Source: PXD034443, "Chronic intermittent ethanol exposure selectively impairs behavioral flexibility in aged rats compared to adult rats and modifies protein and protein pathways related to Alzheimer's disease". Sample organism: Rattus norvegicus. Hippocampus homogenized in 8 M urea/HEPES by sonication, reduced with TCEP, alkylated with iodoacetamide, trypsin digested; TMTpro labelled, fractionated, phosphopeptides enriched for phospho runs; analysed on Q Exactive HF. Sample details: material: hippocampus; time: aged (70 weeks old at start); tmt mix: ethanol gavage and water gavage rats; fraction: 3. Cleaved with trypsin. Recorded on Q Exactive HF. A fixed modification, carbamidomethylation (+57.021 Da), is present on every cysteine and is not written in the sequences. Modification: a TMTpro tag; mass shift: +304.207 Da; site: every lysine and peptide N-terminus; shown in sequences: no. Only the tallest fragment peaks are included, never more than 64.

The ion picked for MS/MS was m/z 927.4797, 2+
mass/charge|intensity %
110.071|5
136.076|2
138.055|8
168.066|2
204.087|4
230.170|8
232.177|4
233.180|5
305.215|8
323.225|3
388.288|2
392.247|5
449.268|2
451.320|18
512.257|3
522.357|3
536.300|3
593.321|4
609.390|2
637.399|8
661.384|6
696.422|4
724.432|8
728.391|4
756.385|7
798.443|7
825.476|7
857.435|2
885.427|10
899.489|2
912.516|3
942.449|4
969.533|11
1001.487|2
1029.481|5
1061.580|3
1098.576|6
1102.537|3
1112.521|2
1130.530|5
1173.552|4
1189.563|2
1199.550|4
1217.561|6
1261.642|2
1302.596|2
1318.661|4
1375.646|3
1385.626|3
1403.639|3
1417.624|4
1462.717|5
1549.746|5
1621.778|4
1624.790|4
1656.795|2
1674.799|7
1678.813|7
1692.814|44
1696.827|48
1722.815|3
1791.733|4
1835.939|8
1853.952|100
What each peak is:
- 136.076: immonium Y
- 305.215: tag ion
- 392.247: b1
- 449.268: b2
- 451.320: y1
- 536.300: b3
- 593.321: b4
- 637.399: y2
- 724.432: y3
- 728.391: a5
- 756.385: b5
- 825.476: y4
- 857.435: a6
- 885.427: b6
- 912.516: y5
- 942.449: b7
- 969.533: y6
- 1001.487: a8
- 1029.481: b8
- 1098.576: y7
- 1102.537: a9
- 1112.521: b9-H2O
- 1130.530: b9
- 1189.563: a10
- 1199.550: b10-H2O
- 1217.561: b10
- 1261.642: y8
- 1318.661: y9
- 1375.646: a11
- 1385.626: b11-H2O
- 1403.639: b11
- 1462.717: y11
- 1853.952: prec
Potential peptides:
1. SGSGYEGSTSWK [very strong]
Modified residues: only the fixed ones
Molecular formula: C69[13C]14H126N16[15N]4O27
Monoisotopic mass: 1852.9452 Da
Precursor error: -0.2 ppm
Matched intensity: 55%
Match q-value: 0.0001